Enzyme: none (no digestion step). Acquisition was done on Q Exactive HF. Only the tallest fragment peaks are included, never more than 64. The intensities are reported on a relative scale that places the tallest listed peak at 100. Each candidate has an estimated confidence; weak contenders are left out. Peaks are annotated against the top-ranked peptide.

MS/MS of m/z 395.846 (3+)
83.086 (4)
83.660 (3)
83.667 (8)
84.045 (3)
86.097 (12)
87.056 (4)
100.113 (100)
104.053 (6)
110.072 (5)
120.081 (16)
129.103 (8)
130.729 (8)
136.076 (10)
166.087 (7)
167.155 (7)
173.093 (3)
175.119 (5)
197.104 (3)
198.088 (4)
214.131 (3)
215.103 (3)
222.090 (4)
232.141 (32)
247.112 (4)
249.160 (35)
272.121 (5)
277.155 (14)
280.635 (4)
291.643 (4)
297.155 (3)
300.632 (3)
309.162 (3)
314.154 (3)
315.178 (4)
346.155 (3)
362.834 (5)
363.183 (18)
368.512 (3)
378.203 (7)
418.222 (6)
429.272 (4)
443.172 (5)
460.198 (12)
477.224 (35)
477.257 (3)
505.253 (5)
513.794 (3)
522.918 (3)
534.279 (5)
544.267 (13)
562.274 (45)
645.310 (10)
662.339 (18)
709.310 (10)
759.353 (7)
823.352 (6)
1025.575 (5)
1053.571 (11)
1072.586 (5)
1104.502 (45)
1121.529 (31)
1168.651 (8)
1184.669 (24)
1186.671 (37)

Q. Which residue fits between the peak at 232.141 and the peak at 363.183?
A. The observed gap, 131.042, agrees with the residue mass of methionine (M), 131.040.

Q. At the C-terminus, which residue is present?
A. Arginine, written R.

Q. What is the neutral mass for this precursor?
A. 1184.516 Da = 3 × (m/z − 1.00728).

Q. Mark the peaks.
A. 175.119 -> y(1), 232.141 -> y(2), 363.183 -> y(3), 477.224 -> y(4), 214.131 -> b(2), 418.222 -> b(4), 505.253 -> b(5), 562.274 -> b(6), 709.310 -> b(7), 823.352 -> b(8), 346.155 -> y(3)-NH3, 460.198 -> y(4)-NH3, 197.104 -> b(2)-NH3, 544.267 -> b(6)-H2O, 645.310 -> b(7)-CH4SO, 759.353 -> b(8)-CH4SO, 477.257 -> a(5), 534.279 -> a(6), 87.056 -> Imm-N, 104.053 -> Imm-M, 120.081 -> Imm-F

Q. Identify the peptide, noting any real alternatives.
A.
  GRFGSGM[Oxidation]NMGR: 0.99

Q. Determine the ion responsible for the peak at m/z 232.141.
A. m/z 232.141: y(2), the last 2 residues (GR), charge 1+.

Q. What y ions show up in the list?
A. y1, y2, y3 and y4.

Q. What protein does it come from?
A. Heterogeneous nuclear ribonucleoprotein M (HNRNPM, P52272), residues 361 to 371.